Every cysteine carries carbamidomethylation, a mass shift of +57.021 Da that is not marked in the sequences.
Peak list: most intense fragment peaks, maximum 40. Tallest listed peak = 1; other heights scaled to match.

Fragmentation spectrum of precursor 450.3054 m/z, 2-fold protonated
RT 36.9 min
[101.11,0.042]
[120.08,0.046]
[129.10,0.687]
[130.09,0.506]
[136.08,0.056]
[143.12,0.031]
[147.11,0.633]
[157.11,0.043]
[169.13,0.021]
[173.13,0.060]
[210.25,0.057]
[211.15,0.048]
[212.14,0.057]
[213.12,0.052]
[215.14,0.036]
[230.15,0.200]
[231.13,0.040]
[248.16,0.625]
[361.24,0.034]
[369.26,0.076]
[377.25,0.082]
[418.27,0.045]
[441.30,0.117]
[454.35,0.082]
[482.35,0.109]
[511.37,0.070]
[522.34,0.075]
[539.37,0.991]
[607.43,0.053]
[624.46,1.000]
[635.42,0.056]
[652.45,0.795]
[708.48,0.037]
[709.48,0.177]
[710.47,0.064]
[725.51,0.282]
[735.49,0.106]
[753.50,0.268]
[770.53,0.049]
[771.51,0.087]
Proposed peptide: RVLLGITK (0.99)
Modifications: none
Calculated monoisotopic mass: 898.5964 Da
Precursor error: -0.2 ppm
Intensity explained: 88%
Bonds covered: 5 of 7
From protein: DNA-directed RNA polymerase subunit beta' (rpoC, Q18CF3)
Position in protein: 1089-1096
Neutral mass: 898.596 Da
Residues the ladder does not order: R1-L3
Ion assignments:
624.46,a6
539.37,b5
652.45,b6
129.10,y1-H2O
147.11,y1
248.16,y2
130.09,y1-NH3
725.51,a7
753.50,b7
230.15,y2-H2O
441.30,prec-H2O++
482.35,b4
735.49,b7-H2O
454.35,a4
377.25,b7++
369.26,b3
522.34,b5-NH3
511.37,a5
635.42,b6-NH3
418.27,y4
101.11,imm K
231.13,y2-NH3
215.14,int(IT)
361.24,y3

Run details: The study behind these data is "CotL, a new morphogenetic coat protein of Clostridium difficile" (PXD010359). Sample source (organism): Clostridioides difficile 630. Sample conditions: strain: 630; material: spores; extract: total spore proteins, urea 8 M. The proteins underwent trypsin digestion. Instrument = Q Exactive HF; fragmentation = HCD.